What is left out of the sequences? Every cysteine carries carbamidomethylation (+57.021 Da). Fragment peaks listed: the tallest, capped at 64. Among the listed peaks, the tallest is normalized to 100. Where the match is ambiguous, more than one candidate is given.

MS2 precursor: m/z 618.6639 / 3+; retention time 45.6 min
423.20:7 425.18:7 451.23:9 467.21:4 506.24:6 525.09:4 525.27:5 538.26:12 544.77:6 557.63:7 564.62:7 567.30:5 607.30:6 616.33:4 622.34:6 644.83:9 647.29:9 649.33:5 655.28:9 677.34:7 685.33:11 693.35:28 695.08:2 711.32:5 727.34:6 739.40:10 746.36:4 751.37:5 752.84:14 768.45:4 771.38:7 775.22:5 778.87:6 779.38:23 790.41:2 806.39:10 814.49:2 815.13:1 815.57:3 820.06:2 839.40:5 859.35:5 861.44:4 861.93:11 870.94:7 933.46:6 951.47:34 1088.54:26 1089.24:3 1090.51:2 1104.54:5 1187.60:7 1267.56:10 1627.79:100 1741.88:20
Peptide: LLAGNPTVHPDTLYAGSK
How sure: secure, 99%
Molecular formula: C83H132N22O26
Mass error: +0.8 ppm
Share of listed intensity explained: 48%
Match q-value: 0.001
Measured neutral mass: 1852.970 Da
Order taken from the database: G4-N5, P10-D11, T12-L13, Y14-K18
Matched peaks:
525.27: y5
544.77: y10²⁺
644.83: y12²⁺
693.35: y13²⁺
739.40: y7
778.87: y15²⁺
861.93: y17-H2O²⁺
870.94: y17²⁺
933.46: y9-H2O
951.47: y9
1088.54: y10
1187.60: y11
1627.79: y16

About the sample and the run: Protease: trypsin. Mass spectrometer used: timsTOF Pro.